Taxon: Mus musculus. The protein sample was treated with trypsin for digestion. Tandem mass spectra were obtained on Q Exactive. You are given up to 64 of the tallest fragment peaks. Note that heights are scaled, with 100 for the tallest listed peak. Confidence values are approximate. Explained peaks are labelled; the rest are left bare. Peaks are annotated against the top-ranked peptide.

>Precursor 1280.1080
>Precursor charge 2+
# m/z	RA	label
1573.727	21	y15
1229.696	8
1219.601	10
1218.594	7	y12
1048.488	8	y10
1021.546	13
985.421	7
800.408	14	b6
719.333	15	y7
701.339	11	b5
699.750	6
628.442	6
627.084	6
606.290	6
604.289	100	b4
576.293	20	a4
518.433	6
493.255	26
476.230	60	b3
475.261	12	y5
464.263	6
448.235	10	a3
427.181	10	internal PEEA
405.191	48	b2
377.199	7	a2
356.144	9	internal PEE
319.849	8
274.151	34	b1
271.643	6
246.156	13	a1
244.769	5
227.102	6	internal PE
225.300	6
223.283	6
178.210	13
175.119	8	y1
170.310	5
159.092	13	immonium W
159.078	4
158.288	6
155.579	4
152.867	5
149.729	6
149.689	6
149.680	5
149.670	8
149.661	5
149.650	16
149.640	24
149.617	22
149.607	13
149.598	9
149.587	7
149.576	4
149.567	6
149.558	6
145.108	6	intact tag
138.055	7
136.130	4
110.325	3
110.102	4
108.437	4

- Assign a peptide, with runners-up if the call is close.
  (itraq4)-EMAQPVWPEEAVLSEDEVGGSR (99%)

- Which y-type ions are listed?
  y1, y5, y7, y10, y12 and y15.

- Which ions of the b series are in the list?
  b1, b2, b3, b4, b5 and b6.

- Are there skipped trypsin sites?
  No site was missed.

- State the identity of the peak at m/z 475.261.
  m/z 475.261 is identified as y5, representing the last 5 residues (VGGSR), charge 1+.